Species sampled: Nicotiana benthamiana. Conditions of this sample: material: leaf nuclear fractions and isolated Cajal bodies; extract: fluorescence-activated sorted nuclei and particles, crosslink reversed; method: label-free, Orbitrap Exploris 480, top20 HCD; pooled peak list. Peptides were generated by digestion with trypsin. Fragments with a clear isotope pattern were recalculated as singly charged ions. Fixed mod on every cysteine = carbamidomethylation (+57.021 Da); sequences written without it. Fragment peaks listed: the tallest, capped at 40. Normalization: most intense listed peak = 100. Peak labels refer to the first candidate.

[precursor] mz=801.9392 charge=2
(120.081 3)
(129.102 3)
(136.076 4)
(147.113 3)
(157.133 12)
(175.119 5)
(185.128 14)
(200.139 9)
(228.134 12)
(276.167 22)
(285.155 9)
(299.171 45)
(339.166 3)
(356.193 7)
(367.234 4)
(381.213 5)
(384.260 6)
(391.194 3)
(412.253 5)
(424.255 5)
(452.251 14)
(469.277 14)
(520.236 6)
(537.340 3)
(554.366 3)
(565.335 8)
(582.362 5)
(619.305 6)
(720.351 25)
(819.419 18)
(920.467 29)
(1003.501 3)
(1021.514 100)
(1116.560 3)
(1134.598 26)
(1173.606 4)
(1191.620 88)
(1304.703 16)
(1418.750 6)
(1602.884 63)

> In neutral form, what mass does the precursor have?
From (m/z − 1.00728) × 2 we get 1601.864 Da.

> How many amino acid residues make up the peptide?
A total of 15 residues.

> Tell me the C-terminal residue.
R = arginine.

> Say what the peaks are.
175.119 -> y1+ | 276.167 -> y2+ | 391.194 -> y3+ | 520.236 -> y4+ | 619.305 -> y5+ | 720.351 -> y6+ | 819.419 -> y7+ | 920.467 -> y8+ | 1021.514 -> y9+ | 1134.598 -> y10+ | 1191.620 -> y11+ | 1304.703 -> y12+ | 1418.750 -> y13+ | 185.128 -> b2+ | 299.171 -> b3+ | 412.253 -> b4+ | 469.277 -> b5+ | 582.362 -> b6+ | 1003.501 -> y9-H2O+ | 1173.606 -> y11-H2O+ | 452.251 -> b5-NH3+ | 565.335 -> b6-NH3+ | 157.133 -> a2+ | 384.260 -> a4+ | 554.366 -> a6+ | 200.139 -> internal LN-CO | 228.134 -> internal LN | 285.155 -> internal NLG

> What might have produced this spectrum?
ALNLGITTVTVEDTR
Confidence: 99%